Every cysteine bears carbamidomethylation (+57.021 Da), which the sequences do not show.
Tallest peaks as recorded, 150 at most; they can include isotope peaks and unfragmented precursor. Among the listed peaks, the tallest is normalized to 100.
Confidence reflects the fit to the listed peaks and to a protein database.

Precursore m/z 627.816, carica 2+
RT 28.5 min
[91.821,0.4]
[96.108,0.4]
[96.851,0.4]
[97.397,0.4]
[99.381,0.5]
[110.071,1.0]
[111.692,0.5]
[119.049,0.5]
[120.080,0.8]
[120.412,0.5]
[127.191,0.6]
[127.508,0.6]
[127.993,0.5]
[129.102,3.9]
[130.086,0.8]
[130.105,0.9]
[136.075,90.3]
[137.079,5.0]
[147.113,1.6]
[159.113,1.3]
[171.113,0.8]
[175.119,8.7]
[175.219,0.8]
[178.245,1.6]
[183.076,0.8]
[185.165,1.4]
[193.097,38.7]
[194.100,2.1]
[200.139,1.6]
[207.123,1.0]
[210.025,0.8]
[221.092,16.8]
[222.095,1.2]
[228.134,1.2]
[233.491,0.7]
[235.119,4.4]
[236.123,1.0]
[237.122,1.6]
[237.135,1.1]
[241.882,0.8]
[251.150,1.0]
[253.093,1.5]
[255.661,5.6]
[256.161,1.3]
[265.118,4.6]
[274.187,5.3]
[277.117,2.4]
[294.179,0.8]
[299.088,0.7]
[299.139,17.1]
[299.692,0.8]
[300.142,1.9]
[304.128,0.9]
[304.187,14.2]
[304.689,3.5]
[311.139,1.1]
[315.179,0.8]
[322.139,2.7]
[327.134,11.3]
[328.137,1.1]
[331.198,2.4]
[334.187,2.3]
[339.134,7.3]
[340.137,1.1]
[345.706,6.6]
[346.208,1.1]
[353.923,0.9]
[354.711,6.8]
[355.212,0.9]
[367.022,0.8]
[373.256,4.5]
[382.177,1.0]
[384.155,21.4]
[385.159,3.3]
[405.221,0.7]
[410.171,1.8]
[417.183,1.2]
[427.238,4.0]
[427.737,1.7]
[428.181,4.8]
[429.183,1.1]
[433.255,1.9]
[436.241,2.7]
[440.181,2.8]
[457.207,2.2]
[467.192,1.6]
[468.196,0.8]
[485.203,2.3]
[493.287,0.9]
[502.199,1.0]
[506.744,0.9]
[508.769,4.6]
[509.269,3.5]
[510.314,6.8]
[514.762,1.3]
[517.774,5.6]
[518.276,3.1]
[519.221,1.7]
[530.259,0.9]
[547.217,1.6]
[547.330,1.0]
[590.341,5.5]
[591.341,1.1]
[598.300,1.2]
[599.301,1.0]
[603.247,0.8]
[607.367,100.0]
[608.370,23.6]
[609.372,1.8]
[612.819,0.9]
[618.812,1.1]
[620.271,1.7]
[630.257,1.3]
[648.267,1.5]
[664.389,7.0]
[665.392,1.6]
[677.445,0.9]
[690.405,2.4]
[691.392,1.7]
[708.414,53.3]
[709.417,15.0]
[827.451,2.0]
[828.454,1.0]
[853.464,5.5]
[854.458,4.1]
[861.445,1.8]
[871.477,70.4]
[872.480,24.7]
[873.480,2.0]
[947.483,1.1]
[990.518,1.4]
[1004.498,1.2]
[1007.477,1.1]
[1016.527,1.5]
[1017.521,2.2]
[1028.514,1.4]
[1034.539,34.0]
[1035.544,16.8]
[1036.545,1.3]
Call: GYYYTPHVVR (prob. 99%)
PTMs: none; Calculated mass: 1253.6193 Da; Explained intensity: 87%; Bond coverage: 8 of 9; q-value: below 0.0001; Order not shown by the fragments: G1-Y2
Ions assigned: H immonium = 110.07; Y immonium = 136.08; Y immonium M+1 = 137.08; y1 = 175.12; a2 = 193.10; a2 M+1 = 194.10; int(PH-CO) = 207.12; b2 = 221.09; b2 M+1 = 222.10; int(PH) = 235.12; int(PH) M+1 = 236.12; int(YT-CO) = 237.12; int(HV) = 237.14; int(YT) = 265.12; y2 = 274.19; int(YY-CO) = 299.14; int(YY-CO) M+1 = 300.14; y5(2+) = 304.19; y5(2+) M+1 = 304.69; int(YY) = 327.13; int(YY) M+1 = 328.14; int(PHV) = 334.19; y6-H2O(2+) = 345.71; y6-H2O(2+) M+1 = 346.21; y6(2+) = 354.71; y6(2+) M+1 = 355.21; y3 = 373.26; b3 = 384.16; b3 M+1 = 385.16; int(YYT-H2O) = 410.17; y7-H2O(2+) = 427.24; y7-H2O(2+) M+1 = 427.74; int(YYT) = 428.18; int(YYT) M+1 = 429.18; int(PHVV) = 433.26; y7(2+) = 436.24; y4-NH3 = 493.29; y8-H2O(2+) = 508.77; y8-H2O(2+) M+1 = 509.27; y4 = 510.31; y8(2+) = 517.77; y8(2+) M+1 = 518.28; a4 = 519.22; b4 = 547.22; y5-NH3 = 590.34; y5-NH3 M+1 = 591.34; y5 = 607.37; y5 M+1 = 608.37; y5 M+2 = 609.37; prec-H2O(2+) = 618.81; a5 = 620.27; b5-H2O = 630.26; b5 = 648.27; y6-H2O = 690.41; y6-NH3 = 691.39; y6 = 708.41; y6 M+1 = 709.42; y7-H2O = 853.46; y7 = 871.48; y7 M+1 = 872.48; y7 M+2 = 873.48; y8-H2O = 1016.53; y8-NH3 = 1017.52; y8 = 1034.54; y8 M+1 = 1035.54; y8 M+2 = 1036.55

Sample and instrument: The sample was taken from Prevotella intermedia ATCC 25611 = DSM 20706. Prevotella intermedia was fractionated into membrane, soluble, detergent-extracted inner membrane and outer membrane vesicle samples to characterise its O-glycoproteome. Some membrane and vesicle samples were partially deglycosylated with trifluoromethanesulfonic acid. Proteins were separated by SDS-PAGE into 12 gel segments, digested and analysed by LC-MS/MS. Experimental condition: strain: ATCC 25611. Proteins were subjected to digestion with trypsin. Which instrument? Orbitrap Fusion Lumos.